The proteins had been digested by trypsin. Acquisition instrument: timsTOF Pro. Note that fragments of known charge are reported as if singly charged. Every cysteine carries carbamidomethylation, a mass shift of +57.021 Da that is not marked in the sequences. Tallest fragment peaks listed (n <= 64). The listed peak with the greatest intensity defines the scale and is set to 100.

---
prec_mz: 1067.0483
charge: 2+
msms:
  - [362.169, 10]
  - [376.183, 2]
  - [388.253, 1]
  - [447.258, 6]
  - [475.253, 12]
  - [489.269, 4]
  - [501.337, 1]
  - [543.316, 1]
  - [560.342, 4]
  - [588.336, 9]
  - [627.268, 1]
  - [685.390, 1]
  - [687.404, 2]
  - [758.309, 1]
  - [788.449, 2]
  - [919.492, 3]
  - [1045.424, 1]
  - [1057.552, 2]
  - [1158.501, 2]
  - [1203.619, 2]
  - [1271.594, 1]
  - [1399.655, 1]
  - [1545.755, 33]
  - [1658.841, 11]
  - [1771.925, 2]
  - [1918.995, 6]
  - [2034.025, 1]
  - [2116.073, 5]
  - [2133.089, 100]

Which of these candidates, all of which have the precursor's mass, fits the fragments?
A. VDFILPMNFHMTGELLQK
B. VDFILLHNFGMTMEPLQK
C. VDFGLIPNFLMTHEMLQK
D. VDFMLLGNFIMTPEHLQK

Choose A, VDFILPMNFHMTGELLQK. Ion types: b and y; matched: 15 for A, 9 for B, 5 for C and 5 for D.

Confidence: 99%
Identified fragments: 2133.089 parent, 1545.755 y(13), 475.253 b(4), 1658.841 y(14), 362.169 b(3), 588.336 b(5), 1918.995 y(16), 447.258 a(4), 489.269 internal DFIL, 560.342 a(5), 919.492 y(8), 788.449 y(7), 1771.925 y(15), 687.404 y(6), 1203.619 y(10), 501.337 y(4), 627.268 internal PMNFH, 2034.025 y(17), 758.309 internal PMNFHM, 685.390 b(6), 388.253 y(3)